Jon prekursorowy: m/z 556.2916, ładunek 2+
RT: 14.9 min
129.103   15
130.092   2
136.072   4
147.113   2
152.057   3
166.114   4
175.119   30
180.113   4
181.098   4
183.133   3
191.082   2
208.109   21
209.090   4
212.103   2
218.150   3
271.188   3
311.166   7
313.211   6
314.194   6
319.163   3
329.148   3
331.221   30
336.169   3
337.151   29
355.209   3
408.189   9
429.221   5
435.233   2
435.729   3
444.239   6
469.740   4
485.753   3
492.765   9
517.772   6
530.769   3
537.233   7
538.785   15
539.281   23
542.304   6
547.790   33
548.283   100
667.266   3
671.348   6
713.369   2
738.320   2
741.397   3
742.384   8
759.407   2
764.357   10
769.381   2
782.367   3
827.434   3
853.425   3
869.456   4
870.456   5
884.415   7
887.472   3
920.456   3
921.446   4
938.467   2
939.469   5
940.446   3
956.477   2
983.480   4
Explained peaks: 129.10 y1-H2O | 147.11 y1 | 218.15 y2 | 355.21 y3 | 769.38 y7 | 884.42 y8 | 983.48 y9
Candidate peptides: {"KVDADDLHAK": "highly likely"}
Modifications: none
Molecular formula: C47H78N14O17
Precursor mass error: +1.5 ppm
Share of listed intensity explained: 7%
Backbone bonds with an ion: 6 of 9
From protein: Transcriptional regulator, Cro/CI family (BruAb1_1831, Q57B38)
Location: 298-307
Organism: Brucella abortus
Neutral mass: 1110.569 Da

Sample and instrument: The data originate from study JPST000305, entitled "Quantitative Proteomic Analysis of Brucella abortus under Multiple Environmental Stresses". Species: Brucella abortus. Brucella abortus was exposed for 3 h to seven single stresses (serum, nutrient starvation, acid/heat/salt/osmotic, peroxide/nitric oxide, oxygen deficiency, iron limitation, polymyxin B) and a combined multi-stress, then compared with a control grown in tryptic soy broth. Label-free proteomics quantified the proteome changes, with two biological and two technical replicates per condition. Sample details: strain: 104-M; material: cells. Protease used: trypsin. Spectra from Q Exactive.